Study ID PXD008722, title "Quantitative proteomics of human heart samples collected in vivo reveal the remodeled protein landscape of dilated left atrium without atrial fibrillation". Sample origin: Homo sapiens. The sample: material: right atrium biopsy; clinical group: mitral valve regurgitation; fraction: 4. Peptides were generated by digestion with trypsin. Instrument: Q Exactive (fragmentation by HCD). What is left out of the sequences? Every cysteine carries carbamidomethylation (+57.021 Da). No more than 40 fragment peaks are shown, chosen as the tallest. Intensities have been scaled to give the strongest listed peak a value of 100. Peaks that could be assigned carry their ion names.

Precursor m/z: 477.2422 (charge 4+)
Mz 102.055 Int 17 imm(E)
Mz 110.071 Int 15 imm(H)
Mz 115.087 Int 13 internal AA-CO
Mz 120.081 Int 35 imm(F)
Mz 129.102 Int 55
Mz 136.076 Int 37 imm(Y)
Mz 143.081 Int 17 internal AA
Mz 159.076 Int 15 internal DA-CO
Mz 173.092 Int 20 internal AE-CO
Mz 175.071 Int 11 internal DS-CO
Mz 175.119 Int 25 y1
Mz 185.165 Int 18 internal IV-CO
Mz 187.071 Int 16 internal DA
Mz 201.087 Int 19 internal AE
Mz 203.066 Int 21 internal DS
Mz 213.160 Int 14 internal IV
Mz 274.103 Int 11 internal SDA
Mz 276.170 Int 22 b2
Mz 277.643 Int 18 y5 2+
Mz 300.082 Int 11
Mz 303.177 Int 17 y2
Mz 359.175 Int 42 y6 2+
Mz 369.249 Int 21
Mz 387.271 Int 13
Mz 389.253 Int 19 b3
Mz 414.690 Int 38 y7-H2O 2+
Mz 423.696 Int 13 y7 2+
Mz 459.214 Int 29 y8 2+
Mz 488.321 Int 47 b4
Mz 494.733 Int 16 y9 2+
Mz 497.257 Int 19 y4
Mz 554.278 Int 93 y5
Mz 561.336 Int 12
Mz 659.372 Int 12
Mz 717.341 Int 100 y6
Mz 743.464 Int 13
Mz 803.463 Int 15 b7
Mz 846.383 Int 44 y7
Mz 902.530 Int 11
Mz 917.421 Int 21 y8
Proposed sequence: FKIVLDSDAAEYGGHQR
Est. probability: 0.99
Modifications: none | Molecular formula: C84H128N24O27 | Intensity explained: 85% | Bond coverage: 12 of 16 | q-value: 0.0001 | Protein's organism: Homo sapiens | Observed mass: 1904.940 Da | Stretches of unproven order: F1-K2, L5-S7, G14-H15